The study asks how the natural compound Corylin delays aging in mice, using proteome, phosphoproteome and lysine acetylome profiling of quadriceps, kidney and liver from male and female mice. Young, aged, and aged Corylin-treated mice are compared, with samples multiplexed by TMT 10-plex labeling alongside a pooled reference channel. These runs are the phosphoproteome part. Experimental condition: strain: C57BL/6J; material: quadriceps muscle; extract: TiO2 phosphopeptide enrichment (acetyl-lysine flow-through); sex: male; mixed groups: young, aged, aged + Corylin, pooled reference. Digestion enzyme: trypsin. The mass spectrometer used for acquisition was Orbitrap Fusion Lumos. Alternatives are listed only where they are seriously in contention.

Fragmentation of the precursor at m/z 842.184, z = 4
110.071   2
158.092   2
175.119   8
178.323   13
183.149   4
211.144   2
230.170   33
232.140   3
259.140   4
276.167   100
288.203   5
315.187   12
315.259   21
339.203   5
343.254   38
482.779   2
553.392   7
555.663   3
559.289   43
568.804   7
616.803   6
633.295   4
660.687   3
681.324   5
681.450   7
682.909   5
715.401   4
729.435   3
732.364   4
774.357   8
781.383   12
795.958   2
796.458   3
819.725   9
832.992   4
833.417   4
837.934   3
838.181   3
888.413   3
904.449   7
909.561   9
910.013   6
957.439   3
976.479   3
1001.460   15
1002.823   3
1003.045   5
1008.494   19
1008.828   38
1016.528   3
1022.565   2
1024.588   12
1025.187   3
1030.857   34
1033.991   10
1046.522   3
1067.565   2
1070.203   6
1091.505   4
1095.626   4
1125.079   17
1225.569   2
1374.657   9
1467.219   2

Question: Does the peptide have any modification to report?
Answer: Yes; a TMT 6/10/11-plex tag on the N-terminus.

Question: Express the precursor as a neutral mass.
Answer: M = (m/z − 1.00728) × 4 = 3364.707 Da.

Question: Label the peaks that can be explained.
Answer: y1-NH3 158.092, y1 175.119, internal-PL-CO 183.149, internal-PL 211.144, intact tag 230.170, y2-NH3 259.140, y2 276.167, a1 315.259, internal-PLQ 339.203, b1 343.254, b3 553.392, y10++ 559.289, y11++ 616.803, y5 633.295, y12++ 681.324, b4 681.450, b10++ 682.909, y6 732.364, y14++ 774.357, y21+++ 781.383, b12++ 795.958, b12++ M+1 796.458, y22+++ 819.725, y7 833.417, prec-NH3++++ 837.934, prec-NH3++++ M+1 838.181, y16++ 888.413, y8 904.449, b6 909.561, b14++ 910.013, y18++ 1001.460, b16++ 1003.045, y27+++ 1008.494, y27+++ M+1 1008.828, b7 1024.588, b26+++ 1030.857, b17++ 1067.565, b8 1095.626, b18++ 1125.079

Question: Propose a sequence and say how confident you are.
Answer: [TMT6plex]-LPLQLDDAIRPEVEGEEDGRATVNQDTR [99%]

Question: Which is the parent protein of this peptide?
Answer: Aspartate--tRNA ligase, cytoplasmic (Dars1, Q922B2), residues 152 to 179.

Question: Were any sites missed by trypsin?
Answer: It contains 1, located after R20.

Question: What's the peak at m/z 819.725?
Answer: That peak, m/z 819.725, is y22+++: the last 22 residues (DAIRPEVEGEEDGRATVNQDTR), charge 3+.